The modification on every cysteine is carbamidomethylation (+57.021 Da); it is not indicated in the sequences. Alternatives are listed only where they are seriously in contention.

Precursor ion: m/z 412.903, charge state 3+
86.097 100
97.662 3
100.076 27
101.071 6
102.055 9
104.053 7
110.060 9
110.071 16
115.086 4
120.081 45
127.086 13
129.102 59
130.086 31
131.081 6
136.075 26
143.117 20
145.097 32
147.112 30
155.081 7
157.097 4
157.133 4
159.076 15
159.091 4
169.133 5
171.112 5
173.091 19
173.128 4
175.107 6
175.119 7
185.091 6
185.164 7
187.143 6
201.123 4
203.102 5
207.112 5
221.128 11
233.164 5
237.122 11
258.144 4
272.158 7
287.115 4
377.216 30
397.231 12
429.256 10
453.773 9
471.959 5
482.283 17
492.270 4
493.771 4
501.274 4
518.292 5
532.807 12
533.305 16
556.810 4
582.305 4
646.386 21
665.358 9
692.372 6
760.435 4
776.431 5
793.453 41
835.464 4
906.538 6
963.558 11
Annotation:
| m/z | ion |
|---|---|
| 147.11 | y1 |
| 533.31 | y4 |
| 646.39 | y5 |
| 793.45 | y6 |
| 397.23 | y6++ |
| 906.54 | y7 |
| 453.77 | y7++ |
| 963.56 | y8 |
| 482.28 | y8++ |
| 532.81 | y9++ |
| 173.09 | b2 |
| 129.10 | y1-H2O |
| 130.09 | y1-NH3 |
| 258.14 | y2-H2O |
| 776.43 | y6-NH3 |
| 155.08 | b2-H2O |
| 145.10 | a2 |
| 131.08 | int(TG-CO) |
| 143.12 | int(GL-CO) |
| 159.08 | int(TG) |
| 171.11 | int(GL) |
| 175.11 | int(TT-CO) |
| 185.09 | int(TT-H2O) |
| 203.10 | int(TT) |
| 272.16 | int(TGL) |
| 86.10 | immonium L/I |
| 102.06 | immonium E |
| 120.08 | immonium F |
Hits:
1) ATTGLFLRTEK (confidence 0.99)
Molecular formula: C55H93N15O17
Calculated monoisotopic mass: 1235.6874 Da
Intensity explained: 66%
Measured neutral mass: 1235.687 Da

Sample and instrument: Sample details: organism: Homo sapiens; material: dental calculus (archaeological). The digesting enzyme was trypsin. Instrument and fragmentation method: Q Exactive Plus, HCD.